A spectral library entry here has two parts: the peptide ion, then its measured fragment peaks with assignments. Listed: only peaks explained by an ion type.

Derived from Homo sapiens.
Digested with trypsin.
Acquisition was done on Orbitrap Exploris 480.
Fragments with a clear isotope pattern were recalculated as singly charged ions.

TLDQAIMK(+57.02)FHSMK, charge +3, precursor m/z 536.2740
187.144 100 a2
197.128 4 b2-18
215.139 13 b2
244.093 24 internal-DQ
278.153 4 y2
315.130 19 internal-DQA
365.185 8 y3
428.213 4 internal-LDQA
502.245 6 y4
539.780 4 y8^2+
575.299 6 y9^2+
630.817 7 y10-17^2+
649.312 8 y5
688.328 4 y11-17^2+
696.841 20 y11^2+
753.383 4 y12^2+
834.428 8 y6
965.469 20 y7
1078.555 9 y8
1149.590 9 y9
Confidence: 90%